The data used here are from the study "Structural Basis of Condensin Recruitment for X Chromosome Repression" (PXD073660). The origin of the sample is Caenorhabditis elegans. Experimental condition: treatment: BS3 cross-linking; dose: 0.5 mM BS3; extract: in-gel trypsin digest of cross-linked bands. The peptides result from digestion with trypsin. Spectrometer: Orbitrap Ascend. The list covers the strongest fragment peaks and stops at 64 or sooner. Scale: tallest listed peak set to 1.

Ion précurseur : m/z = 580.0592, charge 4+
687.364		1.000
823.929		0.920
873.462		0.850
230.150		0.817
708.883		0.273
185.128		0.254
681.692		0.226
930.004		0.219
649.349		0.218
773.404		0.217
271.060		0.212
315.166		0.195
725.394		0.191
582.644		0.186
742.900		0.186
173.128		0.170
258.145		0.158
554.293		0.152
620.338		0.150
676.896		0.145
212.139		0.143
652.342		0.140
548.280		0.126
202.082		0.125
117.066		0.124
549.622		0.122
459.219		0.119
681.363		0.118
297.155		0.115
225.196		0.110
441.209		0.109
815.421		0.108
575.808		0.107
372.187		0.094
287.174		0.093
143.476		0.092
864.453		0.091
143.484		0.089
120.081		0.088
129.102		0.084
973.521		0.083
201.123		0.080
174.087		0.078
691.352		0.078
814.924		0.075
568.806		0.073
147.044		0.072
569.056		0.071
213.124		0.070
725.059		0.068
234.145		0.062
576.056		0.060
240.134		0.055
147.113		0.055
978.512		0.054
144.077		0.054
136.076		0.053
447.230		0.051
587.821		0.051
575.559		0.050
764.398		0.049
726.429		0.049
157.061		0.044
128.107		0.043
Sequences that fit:
1. [Carbamidomethyl]-SLNSIVTELENKRIDWQSK (60%)
Neutral mass: 2316.208 Da
Interpreted peaks:
  687.364 y17^3
  823.929 y13^2
  873.462 y14^2
  230.150 a2
  708.883 y11^2
  930.004 y15^2
  649.349 y16^3
  773.404 y12^2
  315.166 LNS internal
  582.644 y14^3
  173.128 SI-CO internal
  258.145 b2
  554.293 b5-H2O
  620.338 y15^3
  652.342 y10^2
  548.280 y4
  202.082 NS internal
  117.066 a1
  549.622 y13^3
  459.219 b4
  297.155 LNS-H2O internal
  441.209 b4-H2O
  815.421 y13-NH3^2
  575.808 prec-NH3^4
  372.187 b3
  864.453 y14-H2O^2
  129.102 y1-H2O
  973.521 y16^2
  201.123 SI internal
  174.087 NS-CO internal
  814.924 y13-H2O^2
  725.059 y18^3
  234.145 y2
  576.056 prec-NH3^4 M+1
  240.134 b2-H2O
  147.113 y1
  978.512 b16^2
  587.821 y9^2
  575.559 prec-H2O^4
  764.398 y12-H2O^2